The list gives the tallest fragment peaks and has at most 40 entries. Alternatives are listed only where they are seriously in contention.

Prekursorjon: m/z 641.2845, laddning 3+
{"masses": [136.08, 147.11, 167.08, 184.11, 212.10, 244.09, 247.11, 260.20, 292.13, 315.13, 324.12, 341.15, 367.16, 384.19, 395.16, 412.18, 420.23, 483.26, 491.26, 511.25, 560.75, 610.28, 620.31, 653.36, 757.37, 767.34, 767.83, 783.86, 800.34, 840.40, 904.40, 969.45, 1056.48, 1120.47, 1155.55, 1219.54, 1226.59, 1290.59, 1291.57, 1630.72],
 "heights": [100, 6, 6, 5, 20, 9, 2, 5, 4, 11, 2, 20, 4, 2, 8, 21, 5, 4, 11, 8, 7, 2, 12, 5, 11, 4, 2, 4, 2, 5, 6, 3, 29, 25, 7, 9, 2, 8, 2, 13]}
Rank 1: GAYPNEAVSEM(+15.99)HEAC(+57.02)LK, confident, 99%
Error: -1.5 ppm
Intensity explained: 89%
Cleavages seen: 12 of 16
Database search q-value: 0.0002
From protein: Pyruvate kinase (BJF96_g1219, A0A2J8CF38)
Neutral mass: 1920.832 Da
Residues whose order the peaks leave open: G1-Y3, N5-E6, S9-E10
Peak labels:
imm(Y)	136.08
y1	147.11
internal PN-CO	184.11
internal PN	212.10
internal NE	244.09
y2	260.20
b3	292.13
internal NEA	315.13
internal PNE	341.15
internal PNEA	412.18
y3	420.23
y4	491.26
internal PNEAV	511.25
y9²⁺	560.75
y10²⁺	610.28
y5	620.31
y6	757.37
y13²⁺	767.34
y7-CH4SO	840.40
y7	904.40
y8-CH4SO	969.45
y9-CH4SO	1056.48
y9	1120.47
y10-CH4SO	1155.55
y10	1219.54
y11-CH4SO	1226.59
y11	1290.59
y14	1630.72

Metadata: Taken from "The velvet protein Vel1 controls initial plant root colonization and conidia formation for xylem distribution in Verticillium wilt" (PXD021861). Organism(s): Verticillium dahliae JR2. The digest was prepared with trypsin. Mass spectrometer: Q Exactive HF. The software merged each recognised isotope cluster into one peak at charge 1.